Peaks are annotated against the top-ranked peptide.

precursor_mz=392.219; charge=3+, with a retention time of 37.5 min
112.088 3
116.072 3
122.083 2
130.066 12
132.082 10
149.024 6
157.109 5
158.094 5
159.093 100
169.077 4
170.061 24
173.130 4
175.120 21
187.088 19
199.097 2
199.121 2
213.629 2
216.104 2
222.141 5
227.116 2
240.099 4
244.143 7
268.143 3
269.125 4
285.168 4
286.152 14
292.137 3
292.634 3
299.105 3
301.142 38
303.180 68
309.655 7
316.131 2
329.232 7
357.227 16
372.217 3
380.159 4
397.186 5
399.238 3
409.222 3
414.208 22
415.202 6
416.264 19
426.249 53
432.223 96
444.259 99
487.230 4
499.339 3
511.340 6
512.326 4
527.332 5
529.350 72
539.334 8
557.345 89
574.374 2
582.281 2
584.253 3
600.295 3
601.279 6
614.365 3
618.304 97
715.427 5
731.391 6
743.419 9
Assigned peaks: 175.120 y1, 303.180 y2, 432.223 y3, 618.304 y4, 309.655 y4(2+), 731.391 y5, 244.143 b2, 357.227 b3, 444.259 b4, 557.345 b5, 743.419 b6, 372.217 b6(2+), 157.109 y1-H2O, 158.094 y1-NH3, 285.168 y2-H2O, 286.152 y2-NH3, 414.208 y3-H2O, 600.295 y4-H2O, 601.279 y4-NH3, 301.142 y4-NH3(2+), 227.116 b2-NH3, 426.249 b4-H2O, 213.629 b4-H2O(2+), 539.334 b5-H2O, 329.232 a3, 416.264 a4, 529.350 a5, 715.427 a6, 316.131 int(WE), 112.088 Imm-R-NH3, 159.093 Imm-W
Candidates, best first:
- RSLSLWEQR, secure, 99%
Formula: C51H83N17O15
From protein: Ras and Rab interactor 1 (RIN1, Q13671)
Taxon: Homo sapiens
Observed mass: 1173.635 Da

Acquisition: The sample was prepared from Homo sapiens. The protease used was trypsin. Peptides were fragmented with HCD.